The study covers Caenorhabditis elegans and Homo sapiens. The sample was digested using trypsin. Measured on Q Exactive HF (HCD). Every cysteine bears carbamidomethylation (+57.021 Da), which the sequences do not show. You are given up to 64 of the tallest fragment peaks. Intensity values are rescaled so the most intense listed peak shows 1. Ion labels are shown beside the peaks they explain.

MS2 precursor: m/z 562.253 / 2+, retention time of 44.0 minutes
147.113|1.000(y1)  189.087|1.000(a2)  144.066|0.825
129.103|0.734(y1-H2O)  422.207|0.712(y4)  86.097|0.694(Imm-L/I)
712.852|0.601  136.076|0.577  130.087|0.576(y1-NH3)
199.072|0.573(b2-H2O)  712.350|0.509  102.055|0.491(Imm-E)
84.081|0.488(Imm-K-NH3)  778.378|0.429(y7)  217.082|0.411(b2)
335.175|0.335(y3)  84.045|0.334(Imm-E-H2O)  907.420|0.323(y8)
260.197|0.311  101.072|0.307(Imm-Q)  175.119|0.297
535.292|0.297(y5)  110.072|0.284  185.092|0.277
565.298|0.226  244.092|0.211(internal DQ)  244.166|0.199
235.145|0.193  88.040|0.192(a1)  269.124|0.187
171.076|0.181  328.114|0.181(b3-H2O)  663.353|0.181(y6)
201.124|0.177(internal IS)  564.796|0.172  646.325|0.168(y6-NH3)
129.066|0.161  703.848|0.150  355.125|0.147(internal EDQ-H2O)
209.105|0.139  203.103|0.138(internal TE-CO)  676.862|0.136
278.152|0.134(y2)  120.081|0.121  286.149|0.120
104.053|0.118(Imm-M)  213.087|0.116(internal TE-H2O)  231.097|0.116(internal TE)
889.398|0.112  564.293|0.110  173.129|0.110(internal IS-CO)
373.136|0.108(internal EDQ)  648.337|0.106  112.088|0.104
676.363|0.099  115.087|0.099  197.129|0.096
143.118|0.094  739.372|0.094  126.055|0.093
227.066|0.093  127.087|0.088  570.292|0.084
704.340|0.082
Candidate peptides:
1) DTEDQISGMK (almost certain)
Elemental formula: C44H74N12O20S
Matched intensity: 61%
Bonds covered: 8 of 9
Observed mass: 1122.491 Da